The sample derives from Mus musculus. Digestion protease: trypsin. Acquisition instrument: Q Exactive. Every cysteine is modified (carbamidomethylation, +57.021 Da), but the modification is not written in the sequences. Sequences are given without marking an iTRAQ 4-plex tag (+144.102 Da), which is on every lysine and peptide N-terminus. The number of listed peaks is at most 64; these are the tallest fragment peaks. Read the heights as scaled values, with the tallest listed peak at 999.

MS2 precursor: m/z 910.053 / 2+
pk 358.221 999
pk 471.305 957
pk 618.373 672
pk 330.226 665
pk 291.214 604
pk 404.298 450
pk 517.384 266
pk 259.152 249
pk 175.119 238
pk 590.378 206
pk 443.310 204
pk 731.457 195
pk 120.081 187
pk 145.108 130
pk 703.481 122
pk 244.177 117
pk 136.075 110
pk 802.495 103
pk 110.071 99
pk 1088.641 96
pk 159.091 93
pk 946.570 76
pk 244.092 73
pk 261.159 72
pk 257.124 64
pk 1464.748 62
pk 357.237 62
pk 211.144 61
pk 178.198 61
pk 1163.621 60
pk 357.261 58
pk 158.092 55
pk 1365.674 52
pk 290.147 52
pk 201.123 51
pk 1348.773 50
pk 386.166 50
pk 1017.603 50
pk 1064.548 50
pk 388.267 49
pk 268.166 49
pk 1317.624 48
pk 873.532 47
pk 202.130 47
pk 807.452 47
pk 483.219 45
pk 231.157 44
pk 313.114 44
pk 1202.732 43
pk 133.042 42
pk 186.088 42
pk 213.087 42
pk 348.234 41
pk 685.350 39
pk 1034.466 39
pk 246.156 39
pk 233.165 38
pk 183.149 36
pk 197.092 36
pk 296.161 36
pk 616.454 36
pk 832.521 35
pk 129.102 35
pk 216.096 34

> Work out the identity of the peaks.
ion	m/z
y1+ +K	291.214
y2+ +L	404.298
y3+ +L	517.384
y4+ +V	616.454
y5+ +S	703.481
y6+ +E	832.521
y7+ +N	946.570
y8+ +A	1017.603
y9+ +A	1088.641
b1+ +G	202.130
b2+ +G	259.152
b3+ +V	358.221
b4+ +L	471.305
b5+ +F	618.373
b6+ +I	731.457
b7+ +A	802.495
b8+ +A	873.532
a2+	231.157
a3+	330.226
a4+	443.310
a5+	590.378
AN-CO internal	158.092
AN internal	186.088
NE-CO internal	216.096
LF-CO internal	233.165
NE internal	244.092
AAN internal	257.124
LF internal	261.159
AANE internal	386.166
imm. F	120.081
intact tag	145.108

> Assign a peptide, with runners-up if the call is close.
GGVLFIAANESVLLK
How sure: confident, 99%

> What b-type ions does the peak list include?
b1, b2, b3, b4, b5, b6, b7 and b8.

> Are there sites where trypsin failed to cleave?
No, none.

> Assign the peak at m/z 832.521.
The ion y6+ accounts for m/z 832.521: the last 6 residues (ESVLLK), charge 1+.